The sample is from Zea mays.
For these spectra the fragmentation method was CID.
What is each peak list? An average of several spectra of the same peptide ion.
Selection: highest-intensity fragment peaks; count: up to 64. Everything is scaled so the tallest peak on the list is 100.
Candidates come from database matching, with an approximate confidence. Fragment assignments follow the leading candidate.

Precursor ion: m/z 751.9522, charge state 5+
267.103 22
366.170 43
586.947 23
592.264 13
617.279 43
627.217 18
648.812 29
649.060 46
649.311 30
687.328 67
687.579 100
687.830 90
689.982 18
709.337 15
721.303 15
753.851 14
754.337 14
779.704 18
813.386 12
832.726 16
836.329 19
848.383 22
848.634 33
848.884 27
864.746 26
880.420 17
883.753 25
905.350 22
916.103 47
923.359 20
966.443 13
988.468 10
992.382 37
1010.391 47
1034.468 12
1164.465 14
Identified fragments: 617.279 is y5+, 754.337 is y6+ +H, 586.947 is y14+++, 1034.468 is y17++ +HGD, 689.982 is y17+++, 779.704 is y20+++ +GLV, 813.386 is y21+++ +T, 864.746 is y23+++ +PG, 883.753 is y24+++ +G, 916.103 is y25+++ +P, 267.103 is b2+ +EH, 366.170 is b3+ +V, 592.264 is b5+ +PE, 721.303 is b6+ +E, 836.329 is b7+ +D, 923.359 is b8+ +S, 1010.391 is b9+ +S, 1164.465 is b11+ +PG, 905.350 is b8-H2O+, 992.382 is b9-H2O+
Plausible peptides:
* EHVPEEDSSPGPGTGLVHGDYRPDNLVFHPTEDR - fairly high, 90%
Chemical formula: C162H239N47O57
Backbone bonds with an ion: 15 of 33